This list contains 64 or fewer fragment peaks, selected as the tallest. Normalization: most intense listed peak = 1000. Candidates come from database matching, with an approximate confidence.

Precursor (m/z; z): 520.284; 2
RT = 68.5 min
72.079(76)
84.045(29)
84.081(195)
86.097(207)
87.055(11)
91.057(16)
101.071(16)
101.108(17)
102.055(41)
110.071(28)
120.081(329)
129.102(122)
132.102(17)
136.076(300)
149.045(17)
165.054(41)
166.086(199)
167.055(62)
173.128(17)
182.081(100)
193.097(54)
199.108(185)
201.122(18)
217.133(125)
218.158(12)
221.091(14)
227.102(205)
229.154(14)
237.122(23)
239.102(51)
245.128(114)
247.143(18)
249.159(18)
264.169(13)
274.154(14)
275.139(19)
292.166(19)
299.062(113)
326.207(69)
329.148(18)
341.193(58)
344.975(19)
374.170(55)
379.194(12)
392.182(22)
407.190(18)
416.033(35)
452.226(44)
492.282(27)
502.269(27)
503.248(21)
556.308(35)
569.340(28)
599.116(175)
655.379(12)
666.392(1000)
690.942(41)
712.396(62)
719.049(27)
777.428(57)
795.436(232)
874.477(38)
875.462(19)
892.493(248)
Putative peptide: FPEPSRPPL
Probability correct: 0.99
Matched intensity: 58%
Protein: FH1/FH2 domain-containing protein 3 (FHOD3, Q2V2M9)
Species: Homo sapiens
Peak labels:
72.079(76) "?"
84.045(29) "E-H2O immonium"
84.081(195) "?"
86.097(207) "L/I immonium"
87.055(11) "?"
91.057(16) "?"
101.071(16) "?"
101.108(17) "?"
102.055(41) "E immonium"
110.071(28) "?"
120.081(329) "F immonium"
129.102(122) "?"
132.102(17) "y1"
136.076(300) "?"
149.045(17) "?"
165.054(41) "?"
166.086(199) "?"
167.055(62) "?"
173.128(17) "?"
182.081(100) "?"
193.097(54) "?"
199.108(185) "internal PE-CO"
201.122(18) "?"
217.133(125) "a2"
218.158(12) "?"
221.091(14) "?"
227.102(205) "internal PE"
229.154(14) "y2"
237.122(23) "?"
239.102(51) "?"
245.128(114) "b2"
247.143(18) "?"
249.159(18) "?"
264.169(13) "?"
274.154(14) "?"
275.139(19) "?"
292.166(19) "?"
299.062(113) "?"
326.207(69) "y3"
329.148(18) "?"
341.193(58) "internal PSR"
344.975(19) "?"
374.170(55) "b3"
379.194(12) "?"
392.182(22) "?"
407.190(18) "?"
416.033(35) "?"
452.226(44) "?"
492.282(27) "?"
502.269(27) "?"
503.248(21) "?"
556.308(35) "?"
569.340(28) "y5"
599.116(175) "?"
655.379(12) "?"
666.392(1000) "y6"
690.942(41) "?"
712.396(62) "?"
719.049(27) "?"
777.428(57) "y7-H2O"
795.436(232) "y7"
874.477(38) "y8-H2O"
875.462(19) "y8-NH3"
892.493(248) "y8"

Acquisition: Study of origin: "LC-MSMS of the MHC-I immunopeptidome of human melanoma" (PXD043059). This one is from Homo sapiens. The sample: extract: MHC class I immunoprecipitated peptides. No protease was added before measurement. MS used: orbitrap.